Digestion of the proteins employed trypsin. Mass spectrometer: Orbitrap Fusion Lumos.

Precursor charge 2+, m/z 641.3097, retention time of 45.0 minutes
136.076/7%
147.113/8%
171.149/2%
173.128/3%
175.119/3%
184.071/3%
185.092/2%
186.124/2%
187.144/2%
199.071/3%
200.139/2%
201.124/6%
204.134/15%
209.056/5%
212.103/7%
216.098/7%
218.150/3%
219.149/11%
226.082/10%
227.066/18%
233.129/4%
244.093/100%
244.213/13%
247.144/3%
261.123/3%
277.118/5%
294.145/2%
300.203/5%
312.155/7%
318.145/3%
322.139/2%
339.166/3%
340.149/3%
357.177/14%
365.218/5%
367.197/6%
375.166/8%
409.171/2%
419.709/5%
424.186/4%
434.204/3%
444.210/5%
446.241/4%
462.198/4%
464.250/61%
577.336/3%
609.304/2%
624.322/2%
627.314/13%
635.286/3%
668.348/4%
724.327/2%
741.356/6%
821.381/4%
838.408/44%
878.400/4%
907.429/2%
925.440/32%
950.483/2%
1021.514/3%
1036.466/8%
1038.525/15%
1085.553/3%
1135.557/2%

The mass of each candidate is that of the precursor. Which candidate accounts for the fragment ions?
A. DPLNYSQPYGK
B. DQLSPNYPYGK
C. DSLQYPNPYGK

Answer B: DQLSPNYPYGK.

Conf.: confident, 99%
Annotation: Y immonium at 136.076, y1 at 147.113, internal LS-CO at 173.128, internal SP at 185.092, y2-H2O at 186.124, internal LS at 201.124, y2 at 204.134, internal PN at 212.103, a2 at 216.098, b2-H2O at 226.082, b2-NH3 at 227.066, internal YP-CO at 233.129, b2 at 244.093, internal YP at 261.123, internal PYG at 318.145, b3-H2O at 339.166, b3-NH3 at 340.149, b3 at 357.177, y3 at 367.197, internal PNY at 375.166, y7++ at 419.709, internal YPY at 424.186, b4 at 444.210, y4-H2O at 446.241, internal SPNY at 462.198, y4 at 464.250, y5 at 627.314, internal PNYPY at 635.286, y6-NH3 at 724.327, y6 at 741.356, y7-NH3 at 821.381, y7 at 838.408, y8-H2O at 907.429, y8 at 925.440, y9 at 1038.525